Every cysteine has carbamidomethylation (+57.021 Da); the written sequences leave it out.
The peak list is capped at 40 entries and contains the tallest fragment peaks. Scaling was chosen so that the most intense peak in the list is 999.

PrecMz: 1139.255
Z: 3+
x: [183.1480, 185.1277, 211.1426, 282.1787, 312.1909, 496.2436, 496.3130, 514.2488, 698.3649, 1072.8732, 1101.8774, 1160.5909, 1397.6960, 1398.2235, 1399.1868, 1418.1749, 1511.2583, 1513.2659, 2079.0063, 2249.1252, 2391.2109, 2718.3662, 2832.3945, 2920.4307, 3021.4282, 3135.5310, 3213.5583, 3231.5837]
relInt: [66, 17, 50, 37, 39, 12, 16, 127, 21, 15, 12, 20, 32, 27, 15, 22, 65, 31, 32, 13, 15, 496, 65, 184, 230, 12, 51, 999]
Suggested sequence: no peptide assigned
Neutral mass: 3414.743 Da

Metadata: Organisms in this study: Homo sapiens and Mus musculus. Sample conditions: method: HCD, Orbitrap MS/MS peak list (MaxQuant). Proteins were digested with trypsin. Fragments with a clear isotope pattern were recalculated as singly charged ions.